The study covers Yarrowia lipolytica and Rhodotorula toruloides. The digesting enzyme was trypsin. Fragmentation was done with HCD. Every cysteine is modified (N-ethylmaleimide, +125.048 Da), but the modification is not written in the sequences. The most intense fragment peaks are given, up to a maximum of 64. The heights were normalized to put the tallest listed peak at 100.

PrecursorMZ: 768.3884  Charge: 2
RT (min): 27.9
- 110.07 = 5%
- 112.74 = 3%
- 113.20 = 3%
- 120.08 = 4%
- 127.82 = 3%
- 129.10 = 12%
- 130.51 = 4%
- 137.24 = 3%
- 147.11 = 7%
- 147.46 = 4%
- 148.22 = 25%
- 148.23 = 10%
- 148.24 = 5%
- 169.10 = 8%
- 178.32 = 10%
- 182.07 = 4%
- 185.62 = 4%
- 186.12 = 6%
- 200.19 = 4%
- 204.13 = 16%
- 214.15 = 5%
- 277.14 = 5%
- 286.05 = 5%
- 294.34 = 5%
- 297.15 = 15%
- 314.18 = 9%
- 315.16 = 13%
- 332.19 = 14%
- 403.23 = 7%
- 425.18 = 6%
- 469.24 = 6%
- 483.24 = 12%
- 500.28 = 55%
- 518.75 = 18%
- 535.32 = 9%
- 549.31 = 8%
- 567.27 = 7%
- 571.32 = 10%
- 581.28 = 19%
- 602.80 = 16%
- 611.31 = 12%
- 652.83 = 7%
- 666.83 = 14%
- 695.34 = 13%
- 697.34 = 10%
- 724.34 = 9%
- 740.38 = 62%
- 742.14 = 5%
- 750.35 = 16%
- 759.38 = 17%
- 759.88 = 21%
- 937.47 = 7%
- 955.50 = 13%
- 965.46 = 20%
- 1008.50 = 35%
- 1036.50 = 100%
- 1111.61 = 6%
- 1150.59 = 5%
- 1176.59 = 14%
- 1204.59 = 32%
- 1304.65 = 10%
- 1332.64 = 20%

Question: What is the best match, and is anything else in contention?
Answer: (ac)-SSAHRPTWAPAQGK (prob. 99%)

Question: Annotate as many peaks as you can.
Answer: 110.07 -> H immonium; 129.10 -> y(1)-H2O; 147.11 -> y(1); 169.10 -> internal-AP; 186.12 -> y(2)-H2O; 204.13 -> y(2); 297.15 -> internal-PAQ; 314.18 -> y(3)-H2O; 315.16 -> y(3)-NH3; 332.19 -> y(3); 403.23 -> y(4); 425.18 -> b(4); 483.24 -> b(8)(2+); 500.28 -> y(5); 518.75 -> b(9)(2+); 567.27 -> b(10)(2+); 571.32 -> y(6); 581.28 -> b(5); 602.80 -> b(11)(2+); 666.83 -> b(12)(2+); 695.34 -> b(13)(2+); 740.38 -> y(7)-NH3; 759.38 -> precursor-H2O(2+); 759.88 -> precursor-NH3(2+); 937.47 -> a(8); 955.50 -> y(9); 965.46 -> b(8); 1008.50 -> a(9); 1036.50 -> b(9); 1111.61 -> y(10); 1176.59 -> a(11); 1204.59 -> b(11); 1304.65 -> a(12); 1332.64 -> b(12)

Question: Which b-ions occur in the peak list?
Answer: b4, b5, b8, b9, b10, b11, b12 and b13.

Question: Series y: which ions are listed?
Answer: y1, y2, y3, y4, y5, y6, y9 and y10.